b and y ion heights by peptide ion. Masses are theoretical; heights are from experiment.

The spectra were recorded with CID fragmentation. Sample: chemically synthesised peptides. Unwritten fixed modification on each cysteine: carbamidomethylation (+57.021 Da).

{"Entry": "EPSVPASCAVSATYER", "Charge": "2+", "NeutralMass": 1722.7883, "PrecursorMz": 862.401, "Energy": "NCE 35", "mz_values": [304.162,413.203,467.225,568.273,639.310,656.304,705.838,726.342,749.354,797.880,825.410,896.447,998.461,1056.478,1143.510,1214.547,1311.600], "intensity_values": [1,3,6,12,7,85,4,34,1,2,8,7,2,10,19,3,100], "ann": ["y2","b4","y3","y4","y5","y12++","y13++","y6","y14++","y15++","y7","y8","b10","y9","y10","y11","y12"]}

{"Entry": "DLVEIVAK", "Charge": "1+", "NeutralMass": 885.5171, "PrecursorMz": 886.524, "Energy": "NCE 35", "mz_values": [317.218,328.187,430.302,457.229,559.345,570.313,658.413,669.382,740.419,771.497], "intensity_values": [15,20,34,75,18,100,15,72,41,46], "ann": ["y3","b3","y4","b4","y5","b5","y6","b6","b7","y7"]}

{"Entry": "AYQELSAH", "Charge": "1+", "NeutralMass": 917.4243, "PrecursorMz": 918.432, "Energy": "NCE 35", "mz_values": [314.146,363.166,427.230,492.209,556.273,605.293,684.331,692.325,763.362,847.394], "intensity_values": [46,12,50,46,38,58,25,58,100,8], "ann": ["y3","b3","y4","b4","y5","b5","y6","b6","b7","y7"]}

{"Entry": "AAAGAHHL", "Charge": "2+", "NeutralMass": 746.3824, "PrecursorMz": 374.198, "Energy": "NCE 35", "mz_values": [143.081,214.119,267.643,269.161,271.140,303.161,308.651,338.680,342.177,406.220,477.257,479.236,534.278,605.315,616.295,676.353], "intensity_values": [15,7,3,3,3,100,7,29,5,9,7,2,31,48,4,1], "ann": ["b2","b3","y5++","y2","b4","y6++","b7++","y7++","b5","y3","y4","b6","y5","y6","b7","y7"]}

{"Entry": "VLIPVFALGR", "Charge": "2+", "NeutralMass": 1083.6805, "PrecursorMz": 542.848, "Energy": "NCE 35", "mz_values": [213.160,232.140,282.169,326.244,380.229,416.262,436.771,563.330,662.398,759.451,853.555,872.535], "intensity_values": [25,1,1,23,16,1,22,3,1,100,1,13], "ann": ["b2","y2","y5++","b3","y7++","y4","y8++","y5","y6","y7","b8","y8"]}

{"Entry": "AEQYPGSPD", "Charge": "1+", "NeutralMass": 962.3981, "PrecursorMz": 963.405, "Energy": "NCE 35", "mz_values": [318.130,329.146,472.204,492.209,589.262,635.267,646.283,733.315,763.326,830.368], "intensity_values": [1,1,92,6,1,18,3,100,6,1], "ann": ["y3","b3","y5","b4","b5","y6","b6","b7","y7","b8"]}

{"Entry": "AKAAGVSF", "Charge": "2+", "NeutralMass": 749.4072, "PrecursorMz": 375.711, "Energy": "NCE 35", "mz_values": [166.086,200.139,253.118,271.176,293.171,342.214,352.187,399.235,409.208,480.245,498.303,551.282,585.336,679.377], "intensity_values": [45,13,97,3,4,26,6,4,21,8,100,24,61,3], "ann": ["y1","b2","y2","b3","b7++","b4","y3","b5","y4","y5","b6","y6","b7","y7"]}